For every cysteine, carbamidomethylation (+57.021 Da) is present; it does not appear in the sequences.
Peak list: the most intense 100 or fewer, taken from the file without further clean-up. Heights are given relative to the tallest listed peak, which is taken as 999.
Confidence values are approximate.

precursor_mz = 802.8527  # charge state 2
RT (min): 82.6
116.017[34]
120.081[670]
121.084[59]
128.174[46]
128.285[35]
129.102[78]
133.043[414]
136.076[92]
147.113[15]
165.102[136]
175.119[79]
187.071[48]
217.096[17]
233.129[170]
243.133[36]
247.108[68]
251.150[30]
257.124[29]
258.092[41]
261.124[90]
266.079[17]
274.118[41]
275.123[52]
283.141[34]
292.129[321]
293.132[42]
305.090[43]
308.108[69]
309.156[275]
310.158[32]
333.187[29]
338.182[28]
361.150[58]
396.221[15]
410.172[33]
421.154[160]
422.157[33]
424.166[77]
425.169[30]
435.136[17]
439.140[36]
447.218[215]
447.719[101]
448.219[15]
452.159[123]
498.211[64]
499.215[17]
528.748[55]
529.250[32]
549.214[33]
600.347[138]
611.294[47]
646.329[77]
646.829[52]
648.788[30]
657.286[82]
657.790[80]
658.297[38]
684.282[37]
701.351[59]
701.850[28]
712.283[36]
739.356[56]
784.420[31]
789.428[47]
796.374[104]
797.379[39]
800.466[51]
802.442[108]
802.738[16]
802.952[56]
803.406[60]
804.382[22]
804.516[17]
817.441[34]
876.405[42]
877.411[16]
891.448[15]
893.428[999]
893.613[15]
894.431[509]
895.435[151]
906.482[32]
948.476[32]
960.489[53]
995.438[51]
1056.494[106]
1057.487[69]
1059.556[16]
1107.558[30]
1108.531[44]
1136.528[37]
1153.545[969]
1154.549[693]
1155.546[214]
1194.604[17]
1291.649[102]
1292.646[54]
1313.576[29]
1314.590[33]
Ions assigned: 120.081 is imm(F); 121.084 is imm(F) isotope; 133.043 is imm(C(cam)); 136.076 is imm(Y); 175.119 is y1+; 233.129 is int. PY-CO; 258.092 is int. CP; 261.124 is int. PY; 274.118 is b3-H2O+; 283.141 is int. PGGA; 292.129 is b3+; 293.132 is b3+ isotope; 308.108 is int. FC; 338.182 is y2+; 396.221 is int. PGGAI; 421.154 is int. CPY; 422.157 is int. CPY isotope; 424.166 is a4+; 425.169 is a4+ isotope; 447.218 is y8++; 447.719 is y8++ isotope; 448.219 is y8++ 2nd isotope; 452.159 is b4+; 498.211 is y3+; 499.215 is y3+ isotope; 528.748 is y9++; 529.250 is y9++ isotope; 549.214 is b5+; 611.294 is y4+; 648.788 is y11-NH3++; 657.286 is y11++; 657.790 is y11++ isotope; 658.297 is y11++ 2nd isotope; 684.282 is a6+; 712.283 is b6+; 739.356 is y6+; 796.374 is y7+; 797.379 is y7+ isotope; 876.405 is y8-NH3+; 877.411 is y8-NH3+ isotope; 893.428 is y8+; 894.431 is y8+ isotope; 895.435 is y8+ 2nd isotope; 1056.494 is y9+; 1136.528 is y10-NH3+; 1153.545 is y10+; 1154.549 is y10+ isotope; 1155.546 is y10+ 2nd isotope; 1313.576 is y11+; 1314.590 is y11+ isotope
Peptide: SGFCPYPGGAICYR (confidence 0.99)
Formula: C71H101N19O20S2
Theoretical neutral mass: 1603.6912 Da
Precursor error: -0.2 ppm
Cleavages seen: 10 of 13
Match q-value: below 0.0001
Precursor neutral mass: 1603.691 Da

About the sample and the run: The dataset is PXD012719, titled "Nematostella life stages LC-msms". Sample species: Nematostella vectensis. Digestion protease: trypsin. Which instrument and fragmentation? Q Exactive and HCD.